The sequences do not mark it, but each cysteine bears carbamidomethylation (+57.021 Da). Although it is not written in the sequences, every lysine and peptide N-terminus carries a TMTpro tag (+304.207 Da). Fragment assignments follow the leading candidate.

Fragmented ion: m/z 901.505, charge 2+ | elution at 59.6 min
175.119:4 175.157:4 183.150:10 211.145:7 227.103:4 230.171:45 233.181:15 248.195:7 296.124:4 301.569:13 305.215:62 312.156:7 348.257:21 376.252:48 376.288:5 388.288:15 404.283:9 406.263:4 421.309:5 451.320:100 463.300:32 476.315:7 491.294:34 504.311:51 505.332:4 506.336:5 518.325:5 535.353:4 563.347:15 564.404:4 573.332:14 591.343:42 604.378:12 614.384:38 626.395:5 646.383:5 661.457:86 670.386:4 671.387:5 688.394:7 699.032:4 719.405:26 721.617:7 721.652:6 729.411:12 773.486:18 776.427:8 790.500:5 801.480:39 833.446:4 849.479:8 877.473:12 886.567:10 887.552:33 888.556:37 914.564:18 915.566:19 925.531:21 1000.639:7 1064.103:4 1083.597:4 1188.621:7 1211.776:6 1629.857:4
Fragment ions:
  451.320 y1
  614.384 y2
  729.411 y3
  925.531 y5
  1083.597 y7
  491.294 b1
  604.378 b2
  719.405 b3
  776.427 b4
  877.473 b5
  1188.621 b8
  463.300 a1
  849.479 a5
  312.156 int. PVD
  305.215 intact tag
Leading candidate: WLDGTPVDYK
Conf.: 99%
Other contenders: none close
PTMs: only the fixed ones
Molecular formula: C72[13C]14H130N14[15N]4O23
Monoisotopic mass: 1800.9907 Da
Protein's organism: Rattus norvegicus
Observed mass: 1800.995 Da
Order taken from the database: P6-V7
Probable co-eluting peptide: AQSPLLPEPLK, 2+, precursor 901.06. Ions: b2 504.311, y2 564.404, b3 591.343, y3 661.457, b4 688.394, y4 790.500, b5 801.480, y5 887.552, b6 914.564, y6 1000.639

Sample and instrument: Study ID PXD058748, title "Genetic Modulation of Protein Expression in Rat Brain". Sample: Rattus norvegicus. Whole brain lysed in urea, Lys-C and trypsin digestion, 11-plex or 16-plex TMT labelling, offline basic reversed-phase fractionation, acidic LC-MS/MS on Orbitrap Fusion. enzyme=trypsin. Mass spectrometer: Orbitrap Fusion. Fragmentation method: HCD.